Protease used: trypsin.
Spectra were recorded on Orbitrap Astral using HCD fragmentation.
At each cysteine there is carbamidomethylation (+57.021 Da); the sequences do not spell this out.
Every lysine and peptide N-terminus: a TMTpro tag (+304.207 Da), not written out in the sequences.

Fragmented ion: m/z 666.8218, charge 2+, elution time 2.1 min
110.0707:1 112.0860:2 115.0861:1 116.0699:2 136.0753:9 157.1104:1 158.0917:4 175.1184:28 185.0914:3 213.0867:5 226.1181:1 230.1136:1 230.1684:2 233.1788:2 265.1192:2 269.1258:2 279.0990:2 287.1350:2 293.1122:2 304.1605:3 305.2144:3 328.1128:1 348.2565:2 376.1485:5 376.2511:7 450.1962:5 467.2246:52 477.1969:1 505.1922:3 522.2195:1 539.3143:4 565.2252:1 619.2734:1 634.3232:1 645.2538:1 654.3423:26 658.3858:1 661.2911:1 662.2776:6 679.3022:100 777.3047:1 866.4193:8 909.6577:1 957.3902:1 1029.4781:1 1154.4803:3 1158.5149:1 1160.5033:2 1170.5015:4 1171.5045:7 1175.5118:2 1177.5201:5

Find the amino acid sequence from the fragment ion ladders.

Precursor record: m/z 666.8218 | charge 2+ | neutral mass 1331.629 Da.

Beginning at water plus a proton (19.018), read the y ions from the C-terminus:
y1 175.1184: +156.1006 = R
y2 304.1605: +129.0421 = E
y3 467.2246: +163.0641 = Y
y5 679.3022: +212.0776 = a gap that fits D + P (order open)
y7 957.3902: +278.0880 = a gap that fits D + Y, or M + M(+15.99) (order open)
Gap from the last y ion to MH+: 375.25 = A with the terminal +304.21

The b series goes from the N-terminus, and its starting value is a proton (1.007):
b1 376.2511: +375.2438 = A with the terminal +304.21
b2 539.3143: +163.0632 = Y
b3 654.3423: +115.0280 = D
b5 866.4193: +212.0770 = a gap that fits D + P (order open)
b6 1029.4781: +163.0588 = Y
b7 1158.5149: +129.0368 = E
From the end of the b ladder to the whole peptide (MH+, less water): 156.11 = R

Together the steps give AYD{212.0770}YER, with each open stretch written as its mass.

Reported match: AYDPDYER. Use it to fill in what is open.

212.0770 = PD (calculated 212.080)
Whole peptide: calculated 1331.632 Da, measured 1331.629.

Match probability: 0.99
Ions assigned: Imm-R-NH3 = 112.0860; Imm-Y = 136.0753; y(1)-NH3 = 158.0917; y(1) = 175.1184; internal-DP-CO = 185.0914; internal-DP = 213.0867; internal-YE-CO = 265.1192; internal-YD = 279.0990; y(2)-NH3 = 287.1350; internal-YE = 293.1122; y(2) = 304.1605; whole tag = 305.2144; internal-DPD = 328.1128; a(1) = 348.2565; internal-YDP = 376.1485; b(1) = 376.2511; y(3)-NH3 = 450.1962; y(3) = 467.2246; internal-PDYE = 505.1922; b(2) = 539.3143; y(4)-NH3 = 565.2252; b(3) = 654.3423; y(5)-H2O = 661.2911; y(5)-NH3 = 662.2776; y(5) = 679.3022; y(6)-NH3 = 777.3047; b(5) = 866.4193; y(7) = 957.3902; b(6) = 1029.4781; b(7) = 1158.5149